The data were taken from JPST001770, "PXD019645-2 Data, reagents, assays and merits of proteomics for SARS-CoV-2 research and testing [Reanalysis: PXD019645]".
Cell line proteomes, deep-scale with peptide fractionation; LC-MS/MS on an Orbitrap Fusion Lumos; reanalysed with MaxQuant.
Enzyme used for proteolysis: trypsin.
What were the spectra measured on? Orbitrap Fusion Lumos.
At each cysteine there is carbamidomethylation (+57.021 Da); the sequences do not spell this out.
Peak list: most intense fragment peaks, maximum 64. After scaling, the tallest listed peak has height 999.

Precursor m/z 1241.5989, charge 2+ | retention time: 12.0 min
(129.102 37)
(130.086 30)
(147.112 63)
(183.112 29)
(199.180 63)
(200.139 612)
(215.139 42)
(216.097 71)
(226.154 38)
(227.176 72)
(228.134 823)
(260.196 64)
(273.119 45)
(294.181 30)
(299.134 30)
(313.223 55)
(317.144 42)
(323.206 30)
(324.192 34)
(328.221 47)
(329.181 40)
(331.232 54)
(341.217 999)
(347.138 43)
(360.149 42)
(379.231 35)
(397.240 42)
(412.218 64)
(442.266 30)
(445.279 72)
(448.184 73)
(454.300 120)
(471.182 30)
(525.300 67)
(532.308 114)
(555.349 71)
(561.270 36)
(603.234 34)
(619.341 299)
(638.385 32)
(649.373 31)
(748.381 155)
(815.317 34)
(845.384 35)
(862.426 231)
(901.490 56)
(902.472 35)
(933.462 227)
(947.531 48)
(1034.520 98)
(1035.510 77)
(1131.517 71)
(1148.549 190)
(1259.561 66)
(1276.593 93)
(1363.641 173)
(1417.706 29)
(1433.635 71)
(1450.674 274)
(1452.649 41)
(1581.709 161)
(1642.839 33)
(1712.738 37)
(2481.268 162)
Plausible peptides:
1. NILITTNMMSSQNTANESSNALK [99%]
Modified residues: none
Monoisotopic mass: 2481.1839 Da
Precursor error: -0.3 ppm
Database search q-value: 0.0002
Precursor neutral mass: 2481.183 Da
Stretches of unproven order: N1-I2, T6-N7, S11-Q12
Fragment matches:
(129.102 37) y1-18
(130.086 30) y1-17
(147.112 63) y1
(183.112 29) ?
(199.180 63) int. IL-28
(200.139 612) a2
(215.139 42) int. IT
(216.097 71) int. TN
(226.154 38) ?
(227.176 72) int. IL
(228.134 823) b2
(260.196 64) y2
(273.119 45) int. SNA
(294.181 30) ?
(299.134 30) int. TTN-18
(313.223 55) a3
(317.144 42) int. TTN
(323.206 30) b3-18
(324.192 34) b3-17
(328.221 47) int. LIT
(329.181 40) ?
(331.232 54) y3
(341.217 999) b3
(347.138 43) int. TNM
(360.149 42) int. SSNA
(379.231 35) ?
(397.240 42) ?
(412.218 64) ?
(442.266 30) ?
(445.279 72) y4
(448.184 73) int. TTNM
(454.300 120) b4
(471.182 30) ?
(525.300 67) ?
(532.308 114) y5
(555.349 71) b5
(561.270 36) ?
(603.234 34) ?
(619.341 299) y6
(638.385 32) b6-18
(649.373 31) ?
(748.381 155) y7
(815.317 34) ?
(845.384 35) ?
(862.426 231) y8
(901.490 56) b8
(902.472 35) ?
(933.462 227) y9
(947.531 48) ?
(1034.520 98) y10
(1035.510 77) ?
(1131.517 71) y11-17
(1148.549 190) y11
(1259.561 66) ?
(1276.593 93) ?
(1363.641 173) y13
(1417.706 29) ?
(1433.635 71) y14-17
(1450.674 274) y14
(1452.649 41) ?
(1581.709 161) y15
(1642.839 33) ?
(1712.738 37) y16
(2481.268 162) ?